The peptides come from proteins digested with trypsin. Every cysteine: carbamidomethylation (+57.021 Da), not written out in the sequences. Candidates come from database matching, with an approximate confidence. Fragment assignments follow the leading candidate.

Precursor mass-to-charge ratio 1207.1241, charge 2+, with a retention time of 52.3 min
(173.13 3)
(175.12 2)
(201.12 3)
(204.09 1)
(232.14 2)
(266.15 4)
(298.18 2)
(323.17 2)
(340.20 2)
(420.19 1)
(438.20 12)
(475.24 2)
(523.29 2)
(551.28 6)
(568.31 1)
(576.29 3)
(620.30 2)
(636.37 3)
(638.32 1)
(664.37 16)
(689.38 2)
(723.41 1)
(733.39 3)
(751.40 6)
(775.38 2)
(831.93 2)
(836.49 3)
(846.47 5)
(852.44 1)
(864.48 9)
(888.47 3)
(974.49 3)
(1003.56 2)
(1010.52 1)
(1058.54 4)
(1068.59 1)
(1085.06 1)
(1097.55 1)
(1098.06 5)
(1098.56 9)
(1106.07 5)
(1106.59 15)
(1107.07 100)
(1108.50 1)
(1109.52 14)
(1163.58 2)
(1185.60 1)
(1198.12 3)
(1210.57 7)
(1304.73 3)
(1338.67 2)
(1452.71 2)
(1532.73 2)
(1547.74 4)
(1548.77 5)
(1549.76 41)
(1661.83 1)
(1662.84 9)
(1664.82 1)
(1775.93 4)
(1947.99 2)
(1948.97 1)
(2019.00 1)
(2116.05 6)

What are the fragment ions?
[(173.13, "a2"), (175.12, "y1"), (201.12, "b2"), (232.14, "y2"), (266.15, "int. PPA"), (298.18, "b3"), (323.17, "int. PPAG"), (340.20, "int. PNK"), (438.20, "int. PPAGD"), (475.24, "y4"), (523.29, "b6"), (551.28, "int. PPAGDI"), (576.29, "y5"), (620.30, "b7-H2O"), (638.32, "b7"), (689.38, "y6"), (723.41, "a8"), (733.39, "b8-H2O"), (751.40, "b8"), (775.38, "y13 2+"), (831.93, "y14 2+"), (836.49, "a9"), (846.47, "b9-H2O"), (852.44, "y7"), (864.48, "b9"), (888.47, "y15 2+"), (974.49, "y17 2+"), (1058.54, "y19 2+"), (1098.06, "y20-H2O 2+"), (1098.56, "y20-NH3 2+"), (1107.07, "y20 2+"), (1109.52, "y9"), (1198.12, "precursor-H2O 2+"), (1210.57, "y10"), (1304.73, "b13"), (1338.67, "y11"), (1452.71, "y12"), (1532.73, "y13-NH3"), (1549.76, "y13"), (1662.84, "y14"), (1775.93, "y15"), (1947.99, "y17"), (2019.00, "y18"), (2116.05, "y19")]

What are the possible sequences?
SLPPAGDILPNKTPCYITGWGR
Probability: 0.99
Not ruled out: -